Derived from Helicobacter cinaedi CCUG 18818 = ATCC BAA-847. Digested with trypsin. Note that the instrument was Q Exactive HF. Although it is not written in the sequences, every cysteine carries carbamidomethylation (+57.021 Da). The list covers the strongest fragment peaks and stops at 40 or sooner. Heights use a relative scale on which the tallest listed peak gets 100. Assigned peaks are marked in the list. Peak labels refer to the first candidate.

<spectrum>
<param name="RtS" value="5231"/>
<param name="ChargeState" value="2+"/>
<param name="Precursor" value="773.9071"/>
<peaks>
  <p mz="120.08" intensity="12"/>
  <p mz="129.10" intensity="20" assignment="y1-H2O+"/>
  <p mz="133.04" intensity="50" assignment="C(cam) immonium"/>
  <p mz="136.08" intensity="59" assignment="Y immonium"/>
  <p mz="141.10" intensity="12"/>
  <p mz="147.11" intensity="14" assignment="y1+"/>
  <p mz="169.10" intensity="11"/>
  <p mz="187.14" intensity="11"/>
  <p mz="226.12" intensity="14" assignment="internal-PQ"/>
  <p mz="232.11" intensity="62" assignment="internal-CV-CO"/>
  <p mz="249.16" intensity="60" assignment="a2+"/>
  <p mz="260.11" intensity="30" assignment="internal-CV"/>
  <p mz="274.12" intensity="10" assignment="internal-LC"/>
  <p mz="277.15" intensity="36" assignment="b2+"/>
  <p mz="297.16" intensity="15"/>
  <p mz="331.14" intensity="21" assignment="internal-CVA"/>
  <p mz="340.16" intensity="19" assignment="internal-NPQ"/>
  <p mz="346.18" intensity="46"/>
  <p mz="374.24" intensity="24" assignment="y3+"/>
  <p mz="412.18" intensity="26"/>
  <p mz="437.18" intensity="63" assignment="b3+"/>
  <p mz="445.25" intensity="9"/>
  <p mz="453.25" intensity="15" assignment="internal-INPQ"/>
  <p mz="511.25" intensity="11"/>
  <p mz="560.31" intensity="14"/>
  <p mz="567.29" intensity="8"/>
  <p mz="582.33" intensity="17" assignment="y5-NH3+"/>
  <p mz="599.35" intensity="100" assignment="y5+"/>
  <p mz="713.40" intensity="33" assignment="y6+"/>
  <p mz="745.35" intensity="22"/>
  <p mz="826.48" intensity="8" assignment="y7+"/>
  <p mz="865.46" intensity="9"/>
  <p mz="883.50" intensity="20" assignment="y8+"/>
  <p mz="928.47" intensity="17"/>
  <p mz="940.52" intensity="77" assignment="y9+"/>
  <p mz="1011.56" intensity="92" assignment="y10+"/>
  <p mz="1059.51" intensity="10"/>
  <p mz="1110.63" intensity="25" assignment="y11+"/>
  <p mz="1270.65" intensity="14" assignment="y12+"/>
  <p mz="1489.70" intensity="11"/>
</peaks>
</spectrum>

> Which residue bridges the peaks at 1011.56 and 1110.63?
Here the gap is 99.07, a match for valine (V) with its residue mass of 99.07.

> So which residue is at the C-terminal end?
Lysine, written K.

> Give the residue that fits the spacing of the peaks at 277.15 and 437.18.
Spacing 160.03 -> cysteine (C) with carbamidomethylation, residue mass 160.03.

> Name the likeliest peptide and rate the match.
YLCVAGGINPQNLK
Certainty: near certain

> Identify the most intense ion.
For m/z 599.35, the assignment is y5+: the last 5 residues (PQNLK), charge 1+.

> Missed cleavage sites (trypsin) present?
None were missed.

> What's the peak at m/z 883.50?
m/z 883.50: y8+, the last 8 residues (GINPQNLK), charge 1+.

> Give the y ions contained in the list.
y1, y3, y5, y6, y7, y8, y9, y10, y11 and y12.